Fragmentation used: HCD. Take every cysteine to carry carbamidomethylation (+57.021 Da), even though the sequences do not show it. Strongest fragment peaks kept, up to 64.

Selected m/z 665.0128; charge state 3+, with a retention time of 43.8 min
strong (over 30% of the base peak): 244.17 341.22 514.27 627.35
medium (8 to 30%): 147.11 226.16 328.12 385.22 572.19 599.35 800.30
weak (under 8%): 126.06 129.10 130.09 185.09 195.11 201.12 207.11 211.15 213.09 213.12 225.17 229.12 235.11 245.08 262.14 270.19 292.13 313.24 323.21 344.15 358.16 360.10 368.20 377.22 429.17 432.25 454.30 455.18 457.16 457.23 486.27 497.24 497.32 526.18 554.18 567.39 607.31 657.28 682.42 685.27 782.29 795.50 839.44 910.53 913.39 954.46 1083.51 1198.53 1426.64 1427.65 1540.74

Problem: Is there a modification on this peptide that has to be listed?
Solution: No, there is none to report.

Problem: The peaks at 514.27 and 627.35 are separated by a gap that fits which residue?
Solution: Observed difference: 113.08. Matching residue: leucine or isoleucine (L/I). Residue mass: 113.08.

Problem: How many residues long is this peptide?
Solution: 17 amino acid residues.

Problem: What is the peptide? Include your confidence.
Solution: RLDEIPDDEDLDLIPPK
Conf.: near certain, 99%

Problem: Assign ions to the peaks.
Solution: 341.22 [y3], 627.35 [b5], 514.27 [b4], 244.17 [y2], 385.22 [b3], 328.12 [int(PDD)], 572.19 [int(PDDED)], 226.16 [y2-H2O], 147.11 [y1], 599.35 [a5], 213.09 [int(PD)], 323.21 [y3-H2O], 129.10 [y1-H2O], 682.42 [y6], 954.46 [b8], 457.16 [int(PDDE)], 486.27 [a4], 130.09 [y1-NH3], 201.12 [int(LD-CO)], 229.12 [int(LD)], 1427.65 [b12 13C], 1198.53 [b10], 245.08 [int(DE)], 454.30 [y4], 195.11 [int(PP)], 1426.64 [b12], 839.44 [b7], 185.09 [int(PD-CO)], 344.15 [int(DLD)], 360.10 [int(DDE)], 795.50 [y7], 368.20 [b3-NH3], 685.27 [int(PDDEDL)], 910.53 [y8], 497.24 [b4-NH3], 1083.51 [b9], 270.19 [b2], 567.39 [y5], 457.23 [int(DLDL)], 211.15 [int(IP)], 358.16 [int(LDE)]

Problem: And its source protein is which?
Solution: Protein FAM219A (FAM219A, Q8IW50), residues 149 to 165.

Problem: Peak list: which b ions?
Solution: b2, b3, b4, b5, b7, b8, b9, b10 and b12.

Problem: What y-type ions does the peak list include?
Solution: y1, y2, y3, y4, y5, y6, y7 and y8.

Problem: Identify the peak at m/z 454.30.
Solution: m/z 454.30 is due to y4, that is, the last 4 residues (IPPK), charge 1+.